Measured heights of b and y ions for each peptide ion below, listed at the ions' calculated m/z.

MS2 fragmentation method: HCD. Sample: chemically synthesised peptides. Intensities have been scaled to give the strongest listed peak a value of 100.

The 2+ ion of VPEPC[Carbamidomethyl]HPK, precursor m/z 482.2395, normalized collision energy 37
147.113 (4%) (y1); 197.128 (10%) (b2); 244.166 (28%) (y2); 319.658 (15%) (y5²⁺); 326.171 (3%) (b3); 381.224 (14%) (y3); 432.705 (16%) (y7²⁺); 541.255 (6%) (y4);
638.308 (100%) (y5); 767.350 (11%) (y6); 864.403 (10%) (y7)

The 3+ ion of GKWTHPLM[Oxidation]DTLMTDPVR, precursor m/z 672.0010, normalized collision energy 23
175.119 (50%) (y1); 371.240 (75%) (y3); 541.758 (25%) (b9²⁺); 587.315 (75%) (y5); 592.282 (50%) (b10²⁺); 610.310 (50%) (b5); 648.824 (100%) (b11²⁺); 654.320 (75%) (y11²⁺);
702.847 (75%) (y12²⁺); 714.344 (50%) (b12²⁺); 718.355 (100%) (y6); 771.376 (25%) (y13²⁺); 822.381 (50%) (b14²⁺); 914.940 (75%) (y15²⁺)

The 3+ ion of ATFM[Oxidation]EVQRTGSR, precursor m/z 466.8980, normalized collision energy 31
173.092 (20%) (b2); 175.119 (9%) (y1); 288.664 (5%) (y5²⁺); 319.172 (3%) (y3); 352.694 (9%) (y6²⁺); 402.228 (23%) (y7²⁺); 420.220 (5%) (y4); 466.749 (89%) (y8²⁺);
540.267 (93%) (y9²⁺); 540.761 (47%) (b9²⁺); 613.801 (100%) (y10²⁺); 664.325 (18%) (y11²⁺); 704.380 (7%) (y6)

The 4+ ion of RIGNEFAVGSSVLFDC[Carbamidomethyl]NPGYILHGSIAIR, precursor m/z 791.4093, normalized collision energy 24
175.119 (5%) (y1); 288.203 (1%) (y2); 394.706 (5%) (b7²⁺); 444.240 (9%) (b8²⁺); 472.751 (8%) (b9²⁺); 516.267 (4%) (b10²⁺); 559.783 (1%) (b11²⁺); 570.299 (3%) (b5);
609.317 (6%) (b12²⁺); 611.642 (6%) (y16³⁺); 616.378 (4%) (y6); 648.875 (12%) (y12²⁺); 649.337 (5%) (y17³⁺); 665.859 (9%) (b13²⁺); 705.896 (5%) (y13²⁺); 717.368 (5%) (b6);
739.394 (5%) (b14²⁺); 740.381 (3%) (y20³⁺); 753.437 (5%) (y7); 759.388 (3%) (y21³⁺); 785.912 (18%) (y14²⁺); 788.405 (14%) (b7); 792.411 (100%) (y22³⁺); 796.907 (1%) (b15²⁺);
843.425 (35%) (y15²⁺); 866.521 (4%) (y8); 887.473 (13%) (b8); 916.959 (73%) (y16²⁺); 944.495 (8%) (b9); 973.501 (50%) (y17²⁺); 979.605 (3%) (y9); 1023.035 (8%) (y18²⁺);
1031.527 (3%) (b10); 1066.552 (4%) (y19²⁺); 1110.068 (3%) (y20²⁺); 1118.559 (5%) (b11); 1138.578 (3%) (y21²⁺); 1217.627 (12%) (b12); 1296.742 (4%) (y12); 1330.711 (3%) (b13)

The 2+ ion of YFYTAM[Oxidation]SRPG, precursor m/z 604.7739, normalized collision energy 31
173.092 (13%) (y2); 311.139 (61%) (b2); 317.652 (3%) (y6²⁺); 329.193 (3%) (y3); 368.176 (4%) (y7²⁺); 416.225 (13%) (y4); 449.708 (11%) (y8²⁺); 474.202 (3%) (b3);
563.261 (21%) (y5); 634.298 (41%) (y6); 735.345 (70%) (y7); 898.409 (100%) (y8); 1036.456 (4%) (b8); 1045.477 (11%) (y9)

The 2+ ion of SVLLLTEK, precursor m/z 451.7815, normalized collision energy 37
147.113 (38%) (y1); 187.108 (72%) (b2); 276.155 (37%) (y2); 300.192 (13%) (b3); 377.203 (100%) (y3); 490.287 (66%) (y4); 603.371 (48%) (y5); 716.455 (58%) (y6)

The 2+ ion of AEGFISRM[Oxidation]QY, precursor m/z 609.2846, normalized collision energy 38
182.081 (10%) (y1); 201.087 (100%) (b2); 258.108 (72%) (b3); 310.140 (4%) (y2); 405.177 (6%) (b4); 407.200 (1%) (y6²⁺); 457.175 (2%) (y3); 613.276 (9%) (y4);
700.308 (64%) (y5); 761.394 (9%) (b7); 813.392 (40%) (y6); 960.461 (6%) (y7); 1017.482 (26%) (y8)

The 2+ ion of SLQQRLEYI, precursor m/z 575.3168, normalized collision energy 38
132.102 (30%) (y1); 201.123 (27%) (b2); 295.165 (38%) (y2); 307.174 (3%) (b5²⁺); 329.182 (6%) (b3); 363.716 (1%) (b6²⁺); 457.241 (4%) (b4); 613.342 (37%) (b5);
693.393 (19%) (y5); 726.426 (14%) (b6); 821.452 (45%) (y6); 855.468 (100%) (b7); 949.510 (85%) (y7); 1018.532 (11%) (b8); 1062.594 (2%) (y8)

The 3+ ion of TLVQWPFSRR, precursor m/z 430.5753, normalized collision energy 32
175.119 (13%) (y1); 215.139 (19%) (b2); 331.690 (15%) (y5²⁺); 418.252 (1%) (y3); 424.730 (21%) (y6²⁺); 488.759 (25%) (y7²⁺); 538.293 (100%) (y8²⁺); 565.320 (1%) (y4);
594.835 (15%) (y9²⁺); 662.373 (17%) (y5); 848.453 (4%) (y6)

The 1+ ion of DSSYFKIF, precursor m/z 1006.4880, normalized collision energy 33
203.066 (6%) (b2); 279.170 (7%) (y2); 290.098 (38%) (b3); 407.265 (43%) (y3); 453.162 (59%) (b4); 554.334 (13%) (y4); 600.230 (38%) (b5); 728.325 (7%) (b6);
841.409 (100%) (b7)

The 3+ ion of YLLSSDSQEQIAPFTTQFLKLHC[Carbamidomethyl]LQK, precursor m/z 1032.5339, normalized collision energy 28
147.113 (4%) (y1); 275.171 (4%) (y2); 277.155 (100%) (b2); 388.255 (8%) (y3); 390.239 (15%) (b3); 477.271 (8%) (b4); 548.286 (15%) (y4); 679.330 (8%) (b6);
685.345 (19%) (y5); 758.919 (4%) (y12²⁺); 798.429 (15%) (y6); 880.979 (37%) (y14²⁺); 916.498 (37%) (y15²⁺); 926.524 (10%) (y7); 973.040 (13%) (y16²⁺); 1023.463 (6%) (b9);
1037.069 (12%) (y17²⁺); 1039.608 (6%) (y8); 1101.591 (12%) (y18²⁺); 1151.521 (6%) (b10); 1186.677 (10%) (y9); 1209.136 (12%) (y20²⁺); 1266.649 (6%) (y21²⁺); 1310.165 (8%) (y22²⁺);
1353.681 (15%) (y23²⁺); 1354.673 (37%) (b23²⁺); 1411.215 (25%) (b24²⁺); 1415.783 (4%) (y11); 1760.952 (17%) (y14); 1831.989 (10%) (y15)